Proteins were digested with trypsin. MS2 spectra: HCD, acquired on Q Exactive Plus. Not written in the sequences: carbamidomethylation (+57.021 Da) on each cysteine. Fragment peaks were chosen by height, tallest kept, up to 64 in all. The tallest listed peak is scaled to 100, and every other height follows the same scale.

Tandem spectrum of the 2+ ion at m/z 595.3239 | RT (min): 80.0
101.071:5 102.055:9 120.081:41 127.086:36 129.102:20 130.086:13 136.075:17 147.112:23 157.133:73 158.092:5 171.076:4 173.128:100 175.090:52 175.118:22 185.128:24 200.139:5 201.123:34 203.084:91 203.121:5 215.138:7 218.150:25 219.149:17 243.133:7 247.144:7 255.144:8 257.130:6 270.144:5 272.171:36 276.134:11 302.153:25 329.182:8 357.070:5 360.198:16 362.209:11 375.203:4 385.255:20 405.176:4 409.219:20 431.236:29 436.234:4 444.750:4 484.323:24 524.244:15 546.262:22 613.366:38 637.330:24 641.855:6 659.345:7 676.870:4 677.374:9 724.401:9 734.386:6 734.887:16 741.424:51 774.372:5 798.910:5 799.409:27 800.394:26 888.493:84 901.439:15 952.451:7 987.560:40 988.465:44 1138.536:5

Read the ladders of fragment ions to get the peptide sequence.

Precursor record: m/z 595.3239 | charge 2+ | neutral mass 1188.633 Da.

y ladder from the C-terminus, baseline water + proton = 19.018:
y1 175.118: +156.100 = R
y2 272.171: +97.053 = P
y3 385.255: +113.084 = L/I
y4 484.323: +99.068 = V
y5 613.366: +129.043 = E
y6 741.424: +128.058 = Q
y7 888.493: +147.069 = F
y8 987.560: +99.067 = V
Interval from the last y ion to the full peptide (MH+): 202.08 = maybe A + M, or T + T; order not shown

b series, reading in from the N-terminus, initial value a proton (1.007):
b2 203.084: +202.077 = maybe A + M, or D + S, or T + T; order not shown
b3 302.153: +99.069 = V

That gives [202.077 Da]VFQEVLPR; these steps do not settle the rest. I and L are not distinguished.

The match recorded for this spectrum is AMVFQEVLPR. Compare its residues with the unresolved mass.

Gap 202.077 -> AM (202.078)
Total: 1188.633 Da calculated, 1188.633 Da from the precursor.

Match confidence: high
Peak assignments: y1 = 175.118, y2 = 272.171, y3 = 385.255, y4 = 484.323, y5 = 613.366, y6 = 741.424, y7 = 888.493, y7^2+ = 444.750, y8 = 987.560, b2 = 203.084, b3 = 302.153, y1-NH3 = 158.092, y2-NH3 = 255.144, y6-NH3 = 724.401, y6-H2O^2+ = 362.209, y7-NH3^2+ = 436.234, b8-NH3 = 901.439, a2 = 175.090, internal VF-CO = 219.149, internal VF = 247.144, internal FQ = 276.134, internal VFQ = 375.203, internal FQE = 405.176, Q immonium = 101.071, E immonium = 102.055, F immonium = 120.081